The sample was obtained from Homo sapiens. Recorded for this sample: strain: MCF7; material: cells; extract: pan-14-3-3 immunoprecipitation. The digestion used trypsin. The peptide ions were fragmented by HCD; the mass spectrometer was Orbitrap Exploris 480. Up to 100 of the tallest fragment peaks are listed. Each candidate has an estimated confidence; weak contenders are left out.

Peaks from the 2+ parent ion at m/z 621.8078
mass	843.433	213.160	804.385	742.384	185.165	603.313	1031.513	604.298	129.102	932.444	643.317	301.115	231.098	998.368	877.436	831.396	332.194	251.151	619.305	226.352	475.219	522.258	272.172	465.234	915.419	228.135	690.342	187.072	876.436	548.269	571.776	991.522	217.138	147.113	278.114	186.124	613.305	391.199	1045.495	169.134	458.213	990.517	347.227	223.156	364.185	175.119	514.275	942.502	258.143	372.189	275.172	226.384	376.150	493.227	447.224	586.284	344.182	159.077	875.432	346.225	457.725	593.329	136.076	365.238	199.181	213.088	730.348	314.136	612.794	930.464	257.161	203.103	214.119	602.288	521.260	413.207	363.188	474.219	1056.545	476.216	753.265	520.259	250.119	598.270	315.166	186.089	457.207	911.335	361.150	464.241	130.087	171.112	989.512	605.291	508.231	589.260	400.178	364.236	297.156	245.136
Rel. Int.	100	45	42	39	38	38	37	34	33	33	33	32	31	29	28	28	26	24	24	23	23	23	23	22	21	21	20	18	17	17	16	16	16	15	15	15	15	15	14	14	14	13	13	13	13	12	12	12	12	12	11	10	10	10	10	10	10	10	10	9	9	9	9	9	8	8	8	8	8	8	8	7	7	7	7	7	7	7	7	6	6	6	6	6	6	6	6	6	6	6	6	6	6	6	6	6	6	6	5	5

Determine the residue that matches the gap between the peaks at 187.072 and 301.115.
The separation is 114.043, consistent with asparagine (N) at residue mass 114.043.

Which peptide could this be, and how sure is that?
  GENVTVENQPR (99%)

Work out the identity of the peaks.
| m/z | ion |
|---|---|
| 159.08 | a(2) |
| 175.12 | y(1) |
| 187.07 | b(2) |
| 272.17 | y(2) |
| 297.16 | internal NVT-H2O |
| 301.12 | b(3) |
| 315.17 | internal NVT |
| 514.28 | y(4) |
| 520.26 | y(9)-NH3++ |
| 643.32 | y(5) |
| 742.38 | y(6) |
| 843.43 | y(7) |
| 942.50 | y(8) |
| 1056.55 | y(9) |
Probable co-eluting peptide: VLVQNAAGSQEK (2+), giving y(1) 147.11, b(2) 213.16, y(5) 548.27, y(6) 619.31, y(7) 690.34, y(8) 804.39, y(9) 932.44, y(10) 1031.51